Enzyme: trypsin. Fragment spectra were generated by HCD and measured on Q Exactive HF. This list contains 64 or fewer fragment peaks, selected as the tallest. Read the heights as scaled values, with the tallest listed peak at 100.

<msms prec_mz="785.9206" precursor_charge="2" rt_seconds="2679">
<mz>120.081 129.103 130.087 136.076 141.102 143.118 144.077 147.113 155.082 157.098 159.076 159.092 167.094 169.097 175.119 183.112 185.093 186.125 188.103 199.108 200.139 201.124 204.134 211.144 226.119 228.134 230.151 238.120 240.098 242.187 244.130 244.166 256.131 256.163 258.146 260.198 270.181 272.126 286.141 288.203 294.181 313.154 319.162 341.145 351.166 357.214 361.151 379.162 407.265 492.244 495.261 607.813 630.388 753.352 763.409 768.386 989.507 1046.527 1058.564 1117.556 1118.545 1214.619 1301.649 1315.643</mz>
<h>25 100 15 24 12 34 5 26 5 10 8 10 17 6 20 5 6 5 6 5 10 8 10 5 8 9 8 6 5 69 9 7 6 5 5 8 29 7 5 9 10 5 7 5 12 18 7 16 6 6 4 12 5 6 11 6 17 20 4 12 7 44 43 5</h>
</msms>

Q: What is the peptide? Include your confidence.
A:
- (cam)-VLSPAGPEAQFELR (confidence 85%)

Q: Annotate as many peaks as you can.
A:
120.081	imm. F
129.103	a1
141.102	internal PA-CO
155.082	internal GP
157.098	b1
169.097	internal PA
175.119	y1
183.112	internal LS-H2O
185.093	internal SP
201.124	internal LS
226.119	internal PAG
238.120	internal SPA-H2O
242.187	a2
256.131	internal SPA
270.181	b2
288.203	y2
357.214	b3
495.261	y8^2
607.813	y11^2
763.409	y6
989.507	y8
1046.527	y9
1117.556	y10
1214.619	y11
1301.649	y12

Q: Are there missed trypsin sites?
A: No site was missed.

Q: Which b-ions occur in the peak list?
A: b1, b2 and b3.